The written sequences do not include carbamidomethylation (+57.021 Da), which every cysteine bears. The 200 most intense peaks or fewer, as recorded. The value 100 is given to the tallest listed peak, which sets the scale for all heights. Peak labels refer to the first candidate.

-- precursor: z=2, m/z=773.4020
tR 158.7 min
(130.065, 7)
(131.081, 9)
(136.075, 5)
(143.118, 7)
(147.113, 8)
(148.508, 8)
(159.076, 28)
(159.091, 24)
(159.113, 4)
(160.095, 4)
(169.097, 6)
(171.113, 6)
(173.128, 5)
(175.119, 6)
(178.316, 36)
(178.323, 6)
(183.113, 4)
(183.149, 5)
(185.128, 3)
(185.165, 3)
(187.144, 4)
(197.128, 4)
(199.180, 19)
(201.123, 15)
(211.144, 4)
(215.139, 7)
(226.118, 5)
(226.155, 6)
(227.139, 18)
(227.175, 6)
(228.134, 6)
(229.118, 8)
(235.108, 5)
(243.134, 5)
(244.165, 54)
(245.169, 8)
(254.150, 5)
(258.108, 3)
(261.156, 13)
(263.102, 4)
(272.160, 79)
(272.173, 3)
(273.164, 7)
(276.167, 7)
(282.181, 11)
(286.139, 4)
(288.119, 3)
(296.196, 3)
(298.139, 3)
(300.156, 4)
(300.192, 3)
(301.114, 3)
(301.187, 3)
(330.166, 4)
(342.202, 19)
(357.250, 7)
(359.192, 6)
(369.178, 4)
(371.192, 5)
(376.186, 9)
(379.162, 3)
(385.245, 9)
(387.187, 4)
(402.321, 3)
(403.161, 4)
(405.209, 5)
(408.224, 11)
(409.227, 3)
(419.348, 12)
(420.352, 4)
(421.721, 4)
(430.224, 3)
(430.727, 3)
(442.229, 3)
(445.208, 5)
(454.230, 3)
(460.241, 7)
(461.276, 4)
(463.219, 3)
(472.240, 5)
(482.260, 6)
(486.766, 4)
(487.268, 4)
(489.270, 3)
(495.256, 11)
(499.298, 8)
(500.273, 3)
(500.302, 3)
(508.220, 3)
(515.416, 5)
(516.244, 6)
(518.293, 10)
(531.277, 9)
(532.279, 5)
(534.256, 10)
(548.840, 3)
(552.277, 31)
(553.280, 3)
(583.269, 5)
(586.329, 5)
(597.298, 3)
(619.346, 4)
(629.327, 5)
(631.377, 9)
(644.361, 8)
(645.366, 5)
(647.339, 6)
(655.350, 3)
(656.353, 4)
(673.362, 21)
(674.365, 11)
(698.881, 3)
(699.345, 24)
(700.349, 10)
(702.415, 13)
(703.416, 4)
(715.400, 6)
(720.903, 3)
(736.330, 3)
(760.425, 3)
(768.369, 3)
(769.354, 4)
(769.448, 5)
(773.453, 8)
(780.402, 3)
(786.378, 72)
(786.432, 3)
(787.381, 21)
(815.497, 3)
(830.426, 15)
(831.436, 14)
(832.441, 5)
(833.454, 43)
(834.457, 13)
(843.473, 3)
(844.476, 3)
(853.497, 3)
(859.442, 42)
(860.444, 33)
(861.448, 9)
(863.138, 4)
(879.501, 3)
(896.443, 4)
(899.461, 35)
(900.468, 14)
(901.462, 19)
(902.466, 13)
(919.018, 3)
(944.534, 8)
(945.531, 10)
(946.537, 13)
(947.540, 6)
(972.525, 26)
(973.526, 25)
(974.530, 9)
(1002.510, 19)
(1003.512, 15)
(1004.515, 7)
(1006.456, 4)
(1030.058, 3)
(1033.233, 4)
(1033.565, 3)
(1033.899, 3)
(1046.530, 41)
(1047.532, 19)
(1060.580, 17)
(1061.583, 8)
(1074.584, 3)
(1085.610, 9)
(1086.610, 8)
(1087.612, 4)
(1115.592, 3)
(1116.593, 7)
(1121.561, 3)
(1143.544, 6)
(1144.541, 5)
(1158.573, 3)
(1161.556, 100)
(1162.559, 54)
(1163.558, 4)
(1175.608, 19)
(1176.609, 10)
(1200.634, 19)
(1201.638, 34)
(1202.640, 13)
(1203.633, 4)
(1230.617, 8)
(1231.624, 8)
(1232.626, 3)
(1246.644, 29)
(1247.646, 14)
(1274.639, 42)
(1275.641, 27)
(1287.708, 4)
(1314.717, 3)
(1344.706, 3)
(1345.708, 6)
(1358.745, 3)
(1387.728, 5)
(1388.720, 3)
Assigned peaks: y(10)+ = 1161.556 | b(3)+ = 272.160 | y(7)+ = 786.378 | y(10)+ iso1 = 1162.559 | a(3)+ = 244.165 | y(11)+ = 1274.639 | y(9)+ = 1046.530 | y(8)+ = 899.461 | y(5)+ = 552.277 | b(2)+ = 159.076 | y(11)+ iso1 = 1275.641 | y(6)+ = 699.345 | y(7)+ iso1 = 787.381 | LID internal = 342.202 | LI-CO internal = 199.180 | y(9)+ iso1 = 1047.532 | LS internal = 201.123 | y(8)+ iso1 = 900.468 | y(2)+ = 261.156 | y(3)+ = 408.224 | y(4)+ = 495.256 | y(6)+ iso1 = 700.349 | IDF internal = 376.186 | a(2)+ = 131.081 | b(4)+ = 385.245 | y(1)+ = 147.113 | a(3)+ iso1 = 245.169 | ID internal = 229.118 | b(3)+ iso1 = 273.164 | a(4)+ = 357.250 | y(10)-H2O+ = 1143.544 | b(5)-H2O+ = 482.260 | LI internal = 227.175 | b(6)+ = 647.339 | SF internal = 235.108 | b(6)-H2O+ = 629.327 | b(3)-H2O+ = 254.150 | LS-CO internal = 173.128 | y(12)+ = 1387.728 | y(10)-H2O+ iso1 = 1144.541 | LS-H2O internal = 183.113 | y(10)+ iso2 = 1163.558 | y(7)-NH3+ = 769.354 | DF internal = 263.102 | a(6)+ = 619.346 | b(7)+ = 760.425 | b(5)+ = 500.273 | y(3)+ iso1 = 409.227 | AL internal = 185.128 | SFGS internal = 379.162 | y(12)+ iso1 = 1388.720 | LIDF internal = 489.270 | y(7)-H2O+ = 768.369 | DFLS internal = 463.219 | y(5)+ iso1 = 553.280
Proposed sequence: SALIDFLSFGSFNK
Chance of being right: 0.99
Not ruled out: n/a
Modified residues: none
Theoretical neutral mass: 1544.7875 Da
Explained intensity: 44%
Cleavages seen: 12 of 13
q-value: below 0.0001
Residues the ladder does not order: S1-A2
Apparently also in the isolation window: RGSVVSSWLLDLTADALATDPK (3+, m/z 772.42): y(3)+ = 359.192 | y(4)+ = 460.241 | b(5)+ = 499.298 | y(5)+ = 531.277 | b(6)+ = 586.329 | y(6)+ = 644.361 | b(7)+ = 673.362 | y(7)+ = 715.400 | y(8)+ = 830.426 | b(8)+ = 859.442 | y(9)+ = 901.462 | b(9)+ = 972.525 | y(10)+ = 1002.510 | b(10)+ = 1085.610 | y(11)+ = 1115.592 | b(11)+ = 1200.634 | y(12)+ = 1230.617

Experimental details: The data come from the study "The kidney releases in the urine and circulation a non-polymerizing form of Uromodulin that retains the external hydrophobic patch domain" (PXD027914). The sample: organism: Homo sapiens; method: Orbitrap Fusion Lumos, trypsin digest, EThcD. Protein cleavage by trypsin. Fragmentation | HCD.